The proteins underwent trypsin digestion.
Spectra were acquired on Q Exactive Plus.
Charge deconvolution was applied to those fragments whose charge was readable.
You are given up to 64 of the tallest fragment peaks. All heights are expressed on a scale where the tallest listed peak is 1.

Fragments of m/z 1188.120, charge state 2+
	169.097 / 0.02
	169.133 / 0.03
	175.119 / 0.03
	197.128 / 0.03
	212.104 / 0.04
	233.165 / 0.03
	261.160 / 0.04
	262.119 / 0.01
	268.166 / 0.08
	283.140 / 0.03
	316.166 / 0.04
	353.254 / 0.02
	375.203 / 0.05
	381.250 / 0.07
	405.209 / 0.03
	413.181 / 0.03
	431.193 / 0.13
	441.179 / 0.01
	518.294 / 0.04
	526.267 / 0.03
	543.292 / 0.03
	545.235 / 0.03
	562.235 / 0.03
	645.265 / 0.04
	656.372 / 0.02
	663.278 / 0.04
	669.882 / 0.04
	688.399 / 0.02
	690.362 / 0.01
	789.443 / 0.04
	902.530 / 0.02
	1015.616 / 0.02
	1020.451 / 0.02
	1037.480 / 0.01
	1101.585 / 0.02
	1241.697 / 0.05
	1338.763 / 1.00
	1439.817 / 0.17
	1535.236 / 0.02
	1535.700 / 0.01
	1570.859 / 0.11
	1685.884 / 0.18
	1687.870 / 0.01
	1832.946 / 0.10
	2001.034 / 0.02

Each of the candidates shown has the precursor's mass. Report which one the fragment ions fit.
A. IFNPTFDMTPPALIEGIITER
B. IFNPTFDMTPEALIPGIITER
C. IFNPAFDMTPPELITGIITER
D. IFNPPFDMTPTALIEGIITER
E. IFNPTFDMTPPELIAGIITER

IFNPAFDMTPPELITGIITER, listed as C. Ion matches (b and y): 8 for A, 8 for B, 19 for C, 8 for D and 8 for E.

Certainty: high
Fragment ions: y1+ at 175.119; y3+ at 405.209; y4+ at 518.294; y6+ at 688.399; y7+ at 789.443; y8+ at 902.530; y9+ at 1015.616; y12+ at 1338.763; y12++ at 669.882; y13+ at 1439.817; y14+ at 1570.859; y15+ at 1685.884; y16+ at 1832.946; y18+ at 2001.034; b2+ at 261.160; b3+ at 375.203; b5+ at 543.292; b6+ at 690.362; b9+ at 1037.480; b5-NH3+ at 526.267; b9-NH3+ at 1020.451; a2+ at 233.165; int PA at 169.097; int NP at 212.104; int FN at 262.119; int NPA at 283.140; int PAF at 316.166; int PAFD at 431.193; int PAFDM at 562.235; int PAFDMT at 663.278